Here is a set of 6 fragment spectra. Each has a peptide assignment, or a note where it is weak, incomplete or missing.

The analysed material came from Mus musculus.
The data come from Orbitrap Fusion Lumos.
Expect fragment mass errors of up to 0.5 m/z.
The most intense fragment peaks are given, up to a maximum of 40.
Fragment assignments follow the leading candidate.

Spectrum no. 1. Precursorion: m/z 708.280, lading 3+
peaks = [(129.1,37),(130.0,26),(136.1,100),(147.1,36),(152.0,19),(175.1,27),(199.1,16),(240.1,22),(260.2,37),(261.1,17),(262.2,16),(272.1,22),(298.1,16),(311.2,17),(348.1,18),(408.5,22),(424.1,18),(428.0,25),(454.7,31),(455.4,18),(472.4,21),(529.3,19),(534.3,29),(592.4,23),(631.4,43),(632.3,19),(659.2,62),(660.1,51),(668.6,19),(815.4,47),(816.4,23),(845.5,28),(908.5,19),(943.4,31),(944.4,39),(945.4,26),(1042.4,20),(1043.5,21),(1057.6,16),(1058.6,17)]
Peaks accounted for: nothing assigned
Candidates, best first: unknown

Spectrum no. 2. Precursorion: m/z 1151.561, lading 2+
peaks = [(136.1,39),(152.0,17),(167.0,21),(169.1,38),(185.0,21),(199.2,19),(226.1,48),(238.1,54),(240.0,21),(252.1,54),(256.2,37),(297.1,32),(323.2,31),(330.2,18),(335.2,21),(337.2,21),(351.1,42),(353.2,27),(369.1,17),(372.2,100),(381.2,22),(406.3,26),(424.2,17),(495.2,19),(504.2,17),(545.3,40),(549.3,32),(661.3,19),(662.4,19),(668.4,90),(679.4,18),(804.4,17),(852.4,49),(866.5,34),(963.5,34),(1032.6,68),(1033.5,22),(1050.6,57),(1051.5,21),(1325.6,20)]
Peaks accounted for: nothing assigned
Candidates, best first: no confident match

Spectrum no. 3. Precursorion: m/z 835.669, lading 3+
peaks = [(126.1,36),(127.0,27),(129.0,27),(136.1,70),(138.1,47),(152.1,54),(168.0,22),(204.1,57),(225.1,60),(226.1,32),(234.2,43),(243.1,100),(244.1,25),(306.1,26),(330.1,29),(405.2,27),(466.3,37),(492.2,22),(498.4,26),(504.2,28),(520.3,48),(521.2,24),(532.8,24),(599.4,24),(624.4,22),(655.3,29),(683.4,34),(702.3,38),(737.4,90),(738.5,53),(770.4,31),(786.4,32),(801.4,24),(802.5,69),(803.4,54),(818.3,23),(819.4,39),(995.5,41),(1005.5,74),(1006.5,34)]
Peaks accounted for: nothing assigned
Candidates, best first: none found

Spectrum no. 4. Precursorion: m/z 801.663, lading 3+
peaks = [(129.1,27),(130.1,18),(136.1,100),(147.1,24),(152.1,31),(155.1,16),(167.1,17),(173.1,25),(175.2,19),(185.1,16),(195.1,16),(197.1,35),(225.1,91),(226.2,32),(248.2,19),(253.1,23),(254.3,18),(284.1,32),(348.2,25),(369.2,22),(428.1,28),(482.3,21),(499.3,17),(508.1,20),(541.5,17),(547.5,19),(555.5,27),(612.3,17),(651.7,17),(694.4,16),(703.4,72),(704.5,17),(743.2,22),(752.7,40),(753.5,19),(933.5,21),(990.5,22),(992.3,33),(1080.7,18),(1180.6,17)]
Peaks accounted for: nothing assigned
Candidates, best first: no reliable match

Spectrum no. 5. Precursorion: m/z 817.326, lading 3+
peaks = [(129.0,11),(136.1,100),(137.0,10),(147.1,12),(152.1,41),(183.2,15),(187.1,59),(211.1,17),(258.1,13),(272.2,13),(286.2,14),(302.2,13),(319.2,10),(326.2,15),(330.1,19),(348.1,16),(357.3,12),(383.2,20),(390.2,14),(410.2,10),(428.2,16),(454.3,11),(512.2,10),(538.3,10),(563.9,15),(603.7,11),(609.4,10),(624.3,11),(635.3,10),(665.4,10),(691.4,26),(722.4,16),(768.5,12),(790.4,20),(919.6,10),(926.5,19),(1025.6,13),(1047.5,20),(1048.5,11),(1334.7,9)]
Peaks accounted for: nothing assigned
Candidates, best first: no reliable match

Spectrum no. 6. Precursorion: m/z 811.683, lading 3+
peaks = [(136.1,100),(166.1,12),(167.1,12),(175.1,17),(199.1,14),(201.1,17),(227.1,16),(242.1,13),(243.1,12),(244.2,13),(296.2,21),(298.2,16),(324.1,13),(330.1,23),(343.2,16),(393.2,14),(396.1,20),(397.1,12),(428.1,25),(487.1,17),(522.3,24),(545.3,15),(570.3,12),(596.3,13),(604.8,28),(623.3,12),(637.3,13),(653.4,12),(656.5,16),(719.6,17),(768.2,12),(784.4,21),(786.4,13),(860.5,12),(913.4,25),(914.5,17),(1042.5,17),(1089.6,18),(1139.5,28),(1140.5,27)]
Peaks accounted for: nothing assigned
Candidates, best first: unassigned